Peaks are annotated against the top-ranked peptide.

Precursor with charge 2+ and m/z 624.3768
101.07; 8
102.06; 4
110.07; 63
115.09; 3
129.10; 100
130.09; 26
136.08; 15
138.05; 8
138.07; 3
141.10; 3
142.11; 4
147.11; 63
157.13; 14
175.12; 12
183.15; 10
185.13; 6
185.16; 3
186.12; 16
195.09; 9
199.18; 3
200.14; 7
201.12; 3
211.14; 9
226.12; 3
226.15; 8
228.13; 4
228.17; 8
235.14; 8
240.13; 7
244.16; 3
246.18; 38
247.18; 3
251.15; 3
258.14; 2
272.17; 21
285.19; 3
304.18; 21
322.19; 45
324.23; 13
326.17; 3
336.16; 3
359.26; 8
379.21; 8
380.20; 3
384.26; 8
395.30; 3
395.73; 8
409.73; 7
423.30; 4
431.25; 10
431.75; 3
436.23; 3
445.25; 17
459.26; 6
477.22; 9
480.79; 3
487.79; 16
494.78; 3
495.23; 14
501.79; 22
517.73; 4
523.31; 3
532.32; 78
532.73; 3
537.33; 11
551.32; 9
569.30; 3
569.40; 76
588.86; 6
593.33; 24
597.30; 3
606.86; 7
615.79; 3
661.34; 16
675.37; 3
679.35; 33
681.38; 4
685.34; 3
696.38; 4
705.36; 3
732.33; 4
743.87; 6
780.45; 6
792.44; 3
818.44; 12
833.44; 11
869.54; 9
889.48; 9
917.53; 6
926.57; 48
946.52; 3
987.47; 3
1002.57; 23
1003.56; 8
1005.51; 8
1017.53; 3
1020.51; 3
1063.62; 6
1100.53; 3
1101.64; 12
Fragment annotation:
y1	147.11
y2	246.18
y3	359.26
y5	569.40
y8	869.54
y9	926.57
y10	1063.62
y10 2+	532.32
y11 2+	588.86
b2	185.13
b3	322.19
b4	379.21
b5	436.23
b7	679.35
b9	889.48
b9 2+	445.25
b10	1002.57
b10 2+	501.79
b11	1101.64
b11 2+	551.32
y1-H2O	129.10
y1-NH3	130.09
y2-H2O	228.17
y10-H2O 2+	523.31
b3-H2O	304.18
b7-H2O	661.34
a2	157.13
int. PL-CO	183.15
int. GK	186.12
int. HG	195.09
int. PL	211.14
int. LH	251.15
int. PLL	324.23
int. DPL	326.17
int. HGGK	380.20
int. PLLV	423.30
Imm-H	110.07
Best hit: ALHGGKDPLLVK, probability 0.99
PTMs: none | Monoisotopic mass: 1246.7398 Da | Backbone bonds with an ion: 9 of 11 | Precursor neutral mass: 1246.739 Da | Residues whose order the peaks leave open: K6-D7, P8-L9
Apparently also in the isolation window: VGKVDADPAAIHAHGNGLK (3+), giving b3 285.19, b4 384.26, y7 696.38, y8 833.44, y9 946.52

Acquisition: This sample is of Nasonia vitripennis origin. The peptides result from digestion with trypsin. These spectra were measured on Q Exactive HF.